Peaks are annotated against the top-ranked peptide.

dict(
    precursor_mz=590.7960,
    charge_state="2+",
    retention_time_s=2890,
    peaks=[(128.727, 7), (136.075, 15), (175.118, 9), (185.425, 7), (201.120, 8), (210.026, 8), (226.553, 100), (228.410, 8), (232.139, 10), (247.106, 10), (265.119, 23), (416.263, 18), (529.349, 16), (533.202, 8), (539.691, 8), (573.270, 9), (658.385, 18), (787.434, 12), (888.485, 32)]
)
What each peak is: 175.118 -> y1 +R, 416.263 -> y4 +AGI, 529.349 -> y5 +I, 658.385 -> y6 +E, 787.434 -> y7 +E, 888.485 -> y8 +T, 265.119 -> a2, 136.075 -> immonium Y
Call: EYTEEIAGIR (high)
Formula: C51H81N13O19 | Error: +0.2 ppm | Bond coverage: 6 of 9 | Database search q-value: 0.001 | Protein match: Protease complex subunit PrcB family protein (ENT72_05480, A0A172T1B1) | Order taken from the database: E1-Y2, A7-I9

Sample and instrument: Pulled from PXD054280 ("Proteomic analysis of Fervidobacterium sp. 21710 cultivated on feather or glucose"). The sample: organism: Fervidobacterium sp; strain: DSM 21710; genome: CP126500. Enzymatic digestion was performed using trypsin. Measurements were performed with Orbitrap Exploris 480 as the instrument.